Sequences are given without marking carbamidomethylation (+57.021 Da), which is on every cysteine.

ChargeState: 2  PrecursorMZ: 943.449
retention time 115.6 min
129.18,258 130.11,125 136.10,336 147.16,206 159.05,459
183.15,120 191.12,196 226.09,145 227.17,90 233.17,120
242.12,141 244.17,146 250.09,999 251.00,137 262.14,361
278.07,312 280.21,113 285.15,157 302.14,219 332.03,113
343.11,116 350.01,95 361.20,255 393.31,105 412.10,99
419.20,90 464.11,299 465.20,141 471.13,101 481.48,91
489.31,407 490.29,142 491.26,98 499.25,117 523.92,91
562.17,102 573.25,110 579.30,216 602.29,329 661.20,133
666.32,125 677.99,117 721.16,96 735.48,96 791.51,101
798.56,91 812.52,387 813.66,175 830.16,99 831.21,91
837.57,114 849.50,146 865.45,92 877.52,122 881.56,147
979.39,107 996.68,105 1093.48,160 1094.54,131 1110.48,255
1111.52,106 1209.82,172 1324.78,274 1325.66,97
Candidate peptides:
  NYWDVNDS[Phospho]PIIKVDK: 99%
Modified residues: phosphorylation on S8; Elemental formula: C82H125N20O29P; Intensity explained: 55%; Backbone bonds with an ion: 11 of 14; From protein: Protein SPA2 (SPA2, P23201); Observed mass: 1884.883 Da; Stretches of unproven order: N1-Y2, V5-N6, P9-I10
Ion assignments: {"y1-H2O": 129.18, "immonium Y": 136.10, "y1": 147.16, "immonium W": 159.05, "y2-H2O": 244.17, "a2": 250.09, "y2": 262.14, "b2": 278.07, "y3": 361.20, "b3": 464.11, "y4": 489.31, "b4-NH3": 562.17, "b4": 579.30, "y5": 602.29, "b5-NH3": 661.20, "y7": 812.52, "y7 13C": 813.66, "y14-H3PO4++": 837.57, "y8-H3PO4": 881.56, "y8": 979.39, "y9": 1094.54, "y12-H3PO4": 1324.78, "y12-H3PO4 13C": 1325.66}

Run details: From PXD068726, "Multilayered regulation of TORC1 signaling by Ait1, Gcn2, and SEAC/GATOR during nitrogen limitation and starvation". The sample was prepared from Saccharomyces cerevisiae. Enzymatic digestion was performed using trypsin. Which instrument? Orbitrap Fusion Lumos. Low-resolution MS/MS; allow 0.5 m/z on fragment masses.